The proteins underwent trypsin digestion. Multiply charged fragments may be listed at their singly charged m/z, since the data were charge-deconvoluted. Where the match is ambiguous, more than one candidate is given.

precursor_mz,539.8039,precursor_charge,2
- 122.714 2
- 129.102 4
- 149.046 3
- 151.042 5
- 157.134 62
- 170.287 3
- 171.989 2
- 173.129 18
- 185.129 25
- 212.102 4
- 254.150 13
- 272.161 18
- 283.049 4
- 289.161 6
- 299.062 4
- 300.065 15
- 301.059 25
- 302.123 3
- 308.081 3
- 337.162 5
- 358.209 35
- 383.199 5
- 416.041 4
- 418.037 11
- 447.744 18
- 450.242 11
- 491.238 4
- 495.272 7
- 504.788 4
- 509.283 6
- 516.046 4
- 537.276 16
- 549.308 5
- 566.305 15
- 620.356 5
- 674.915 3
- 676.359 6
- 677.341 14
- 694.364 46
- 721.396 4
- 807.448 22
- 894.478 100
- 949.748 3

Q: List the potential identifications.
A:
  ALSIQAHPNK (0.99)

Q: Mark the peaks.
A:
* 129.102 = y(1)-H2O
* 157.134 = a(2)
* 185.129 = b(2)
* 212.102 = int PN
* 254.150 = b(3)-H2O
* 272.161 = b(3)
* 337.162 = int QAH
* 358.209 = y(3)
* 447.744 = y(8)^2+
* 495.272 = y(4)
* 566.305 = y(5)
* 677.341 = y(6)-NH3
* 694.364 = y(6)
* 721.396 = b(7)
* 807.448 = y(7)
* 894.478 = y(8)

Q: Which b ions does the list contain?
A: b2, b3 and b7.